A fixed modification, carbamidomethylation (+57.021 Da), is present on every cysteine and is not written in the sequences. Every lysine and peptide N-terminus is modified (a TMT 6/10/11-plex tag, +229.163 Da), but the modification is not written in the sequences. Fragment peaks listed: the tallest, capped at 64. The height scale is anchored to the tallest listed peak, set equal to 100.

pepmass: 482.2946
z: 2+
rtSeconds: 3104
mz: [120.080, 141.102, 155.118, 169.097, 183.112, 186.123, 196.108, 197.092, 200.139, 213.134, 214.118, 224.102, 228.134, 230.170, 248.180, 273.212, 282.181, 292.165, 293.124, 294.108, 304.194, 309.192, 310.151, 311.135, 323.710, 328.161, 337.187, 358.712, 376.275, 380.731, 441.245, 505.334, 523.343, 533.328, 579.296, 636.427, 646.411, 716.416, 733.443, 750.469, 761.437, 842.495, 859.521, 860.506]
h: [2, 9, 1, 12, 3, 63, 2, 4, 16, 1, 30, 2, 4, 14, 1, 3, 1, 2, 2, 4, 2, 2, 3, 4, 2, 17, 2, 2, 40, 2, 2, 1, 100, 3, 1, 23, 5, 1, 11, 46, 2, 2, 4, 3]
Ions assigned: no assignments
Peptide: unassigned
Observed mass: 962.575 Da

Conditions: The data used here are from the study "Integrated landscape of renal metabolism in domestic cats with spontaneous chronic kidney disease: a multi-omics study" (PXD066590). The sample originates from Felis catus. Conditions of this sample: material: kidney cortex. The peptides come from proteins digested with trypsin. Spectra from Orbitrap Fusion Lumos.